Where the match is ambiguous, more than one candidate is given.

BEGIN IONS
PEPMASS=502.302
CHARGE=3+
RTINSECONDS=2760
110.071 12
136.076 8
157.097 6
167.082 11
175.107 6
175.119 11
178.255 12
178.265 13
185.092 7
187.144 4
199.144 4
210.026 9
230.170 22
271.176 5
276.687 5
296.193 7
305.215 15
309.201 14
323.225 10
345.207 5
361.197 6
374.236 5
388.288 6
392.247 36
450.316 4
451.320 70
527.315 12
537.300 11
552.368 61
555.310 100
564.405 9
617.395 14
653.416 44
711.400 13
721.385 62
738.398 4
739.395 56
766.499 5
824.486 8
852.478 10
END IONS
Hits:
#1 [+304.2071]-SYPSLTTK[+304.2071] (99%)
PTMs: a TMTpro tag on the N-terminus and a TMTpro tag on K8 | Elemental formula: C56[13C]14H115N11[15N]4O20 | Monoisotopic mass: 1503.8794 Da | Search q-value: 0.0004 | Taxon: Mus musculus | Residues the ladder does not order: P3-S4
What each peak is: 451.320 is y1, 552.368 is y2, 276.687 is y2^2+, 653.416 is y3, 766.499 is y4, 392.247 is b1, 555.310 is b2, 739.395 is b4, 852.478 is b5, 537.300 is b2-H2O, 721.385 is b4-H2O, 527.315 is a2, 711.400 is a4, 824.486 is a5, 157.097 is int(PS-CO), 167.082 is int(PS-H2O), 185.092 is int(PS), 136.076 is Y immonium, 305.215 is intact tag

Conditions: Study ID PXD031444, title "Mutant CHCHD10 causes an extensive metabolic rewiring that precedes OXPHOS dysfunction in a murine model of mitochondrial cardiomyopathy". Source species: Mus musculus. Recorded for this sample: material: heart. The proteins had been digested by trypsin. Instrument used: Orbitrap Fusion Lumos. Fragmentation used: HCD.